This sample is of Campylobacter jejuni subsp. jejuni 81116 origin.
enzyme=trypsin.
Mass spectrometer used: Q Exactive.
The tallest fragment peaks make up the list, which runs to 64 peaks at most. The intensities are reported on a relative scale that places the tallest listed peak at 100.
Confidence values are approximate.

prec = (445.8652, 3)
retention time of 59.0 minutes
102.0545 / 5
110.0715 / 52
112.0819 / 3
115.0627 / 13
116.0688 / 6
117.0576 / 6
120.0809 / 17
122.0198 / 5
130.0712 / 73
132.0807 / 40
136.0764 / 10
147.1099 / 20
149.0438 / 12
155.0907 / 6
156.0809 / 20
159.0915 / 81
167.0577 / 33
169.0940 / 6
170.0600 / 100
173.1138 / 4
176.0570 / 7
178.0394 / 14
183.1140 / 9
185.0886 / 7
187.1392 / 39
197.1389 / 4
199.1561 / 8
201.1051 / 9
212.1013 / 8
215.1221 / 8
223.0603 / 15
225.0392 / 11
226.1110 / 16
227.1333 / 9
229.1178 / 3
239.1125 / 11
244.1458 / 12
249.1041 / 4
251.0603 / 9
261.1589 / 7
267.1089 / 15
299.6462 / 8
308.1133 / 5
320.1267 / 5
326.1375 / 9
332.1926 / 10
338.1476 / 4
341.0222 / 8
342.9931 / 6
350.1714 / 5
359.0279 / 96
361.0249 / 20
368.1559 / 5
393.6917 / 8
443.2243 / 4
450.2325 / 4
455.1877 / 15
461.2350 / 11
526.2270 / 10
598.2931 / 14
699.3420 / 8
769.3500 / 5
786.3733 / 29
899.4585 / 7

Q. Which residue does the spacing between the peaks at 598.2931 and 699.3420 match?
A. The interval measures 101.0489 and matches threonine (T), residue mass 101.0477.

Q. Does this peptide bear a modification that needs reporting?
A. Yes, the peptide carries methylthio (MMTS) blocking on C2.

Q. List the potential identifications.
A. WC[Methylthio]TISTHEANK, 99%

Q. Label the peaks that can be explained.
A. 261.16 y2, 332.19 y3, 461.24 y4, 598.29 y5, 699.34 y6, 350.17 y6++, 786.37 y7, 393.69 y7++, 899.46 y8, 450.23 y8++, 443.22 y4-H2O, 769.35 y7-NH3, 338.15 internal HEA, 368.16 internal THE, 455.19 internal STHE, 102.05 immonium E, 110.07 immonium H, 159.09 immonium W